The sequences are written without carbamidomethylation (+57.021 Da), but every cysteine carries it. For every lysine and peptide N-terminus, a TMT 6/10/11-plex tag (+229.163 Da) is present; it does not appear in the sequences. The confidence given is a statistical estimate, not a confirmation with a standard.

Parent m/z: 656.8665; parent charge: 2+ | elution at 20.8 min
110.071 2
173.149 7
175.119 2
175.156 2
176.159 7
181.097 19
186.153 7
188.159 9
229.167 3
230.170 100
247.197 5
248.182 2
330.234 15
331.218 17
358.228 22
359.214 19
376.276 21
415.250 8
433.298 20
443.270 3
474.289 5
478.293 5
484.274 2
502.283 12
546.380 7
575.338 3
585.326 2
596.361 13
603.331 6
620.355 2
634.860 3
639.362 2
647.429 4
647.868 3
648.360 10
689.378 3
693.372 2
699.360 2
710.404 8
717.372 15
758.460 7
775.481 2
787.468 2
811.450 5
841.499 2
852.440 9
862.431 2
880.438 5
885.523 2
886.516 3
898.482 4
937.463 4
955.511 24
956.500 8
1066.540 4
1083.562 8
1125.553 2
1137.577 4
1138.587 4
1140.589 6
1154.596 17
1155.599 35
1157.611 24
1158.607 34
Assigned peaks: 230.17: cleaved tag, 330.23: a1, 358.23: b1, 376.28: y1, 415.25: b2, 433.30: y2, 474.29: a3, 484.27: b3-H2O, 502.28: b3, 575.34: a4, 585.33: b4-H2O, 596.36: y3, 603.33: b4, 647.87: precursor-H2O^2+, 648.36: precursor-NH3^2+, 689.38: a5, 693.37: y4-NH3, 699.36: b5-H2O, 710.40: y4, 717.37: b5, 811.45: y5, 852.44: a6, 862.43: b6-H2O, 880.44: b6, 898.48: y6, 937.46: b7, 955.51: y7
Proposed peptides:
1. QGSTNYGK, very high
Molecular formula: C51[13C]8H95N13[15N]2O18; Explained intensity: 53%; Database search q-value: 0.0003; Neutral mass: 1311.718 Da; Specificity: one end was not made by the enzyme

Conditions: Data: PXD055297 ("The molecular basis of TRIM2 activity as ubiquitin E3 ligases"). The study covers Homo sapiens and Mus musculus. The digest was prepared with trypsin. Fragmentation type: HCD.